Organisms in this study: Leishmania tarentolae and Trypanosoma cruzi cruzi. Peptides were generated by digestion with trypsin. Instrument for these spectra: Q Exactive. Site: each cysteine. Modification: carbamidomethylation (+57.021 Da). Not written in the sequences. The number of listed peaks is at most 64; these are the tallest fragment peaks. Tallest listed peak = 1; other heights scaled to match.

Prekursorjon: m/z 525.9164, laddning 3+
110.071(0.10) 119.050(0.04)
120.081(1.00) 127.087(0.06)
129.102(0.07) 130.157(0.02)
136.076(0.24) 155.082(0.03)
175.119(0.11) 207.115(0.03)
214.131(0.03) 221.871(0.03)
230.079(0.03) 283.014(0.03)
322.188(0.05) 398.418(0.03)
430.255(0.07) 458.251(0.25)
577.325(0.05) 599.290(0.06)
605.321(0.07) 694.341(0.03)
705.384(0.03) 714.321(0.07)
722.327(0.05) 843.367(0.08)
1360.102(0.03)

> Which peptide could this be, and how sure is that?
RGPFFQEDNYFR (confident)

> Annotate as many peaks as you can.
F immonium	120.081
int GP-CO	127.087
Y immonium	136.076
int GP	155.082
y1	175.119
b2	214.131
int DN	230.079
y2	322.188
a4	430.255
b4	458.251
a5	577.325
y4	599.290
b5	605.321
y5	714.321
y6	843.367

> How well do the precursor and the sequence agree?
Calculation gives m/z 525.9162, hence an error of +0.5 ppm.

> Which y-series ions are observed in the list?
y1, y2, y4, y5 and y6.